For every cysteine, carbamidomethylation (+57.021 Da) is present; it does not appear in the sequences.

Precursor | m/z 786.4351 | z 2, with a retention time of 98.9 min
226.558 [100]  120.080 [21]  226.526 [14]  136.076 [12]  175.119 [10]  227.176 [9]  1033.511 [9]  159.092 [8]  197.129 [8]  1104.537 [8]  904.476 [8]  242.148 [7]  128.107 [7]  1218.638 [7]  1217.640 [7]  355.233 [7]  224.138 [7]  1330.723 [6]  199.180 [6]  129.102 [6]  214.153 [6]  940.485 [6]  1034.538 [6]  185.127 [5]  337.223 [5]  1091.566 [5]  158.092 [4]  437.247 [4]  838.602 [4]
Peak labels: 175.119 y1, 904.476 y7, 1033.511 y8, 1104.537 y9, 1217.640 y10, 1330.723 y11, 242.148 b2, 355.233 b3, 158.092 y1-17, 224.138 b2-18, 337.223 b3-18, 214.153 a2, 159.092 imm(W), 1218.638 y10 M+1
Best hit: QLLLAEWIMGELR - 99%
Mods: none
Theoretical neutral mass: 1570.8541 Da
Matched intensity: 32%
Bond coverage: 6 of 12
Neutral mass: 1570.856 Da
Order taken from the database: Q1-L2, W7-L12

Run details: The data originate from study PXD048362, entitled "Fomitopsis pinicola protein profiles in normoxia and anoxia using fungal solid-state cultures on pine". Sample from Fomitopsis pinicola. Protease for the digest: trypsin. Source instrument: Orbitrap Exploris 480.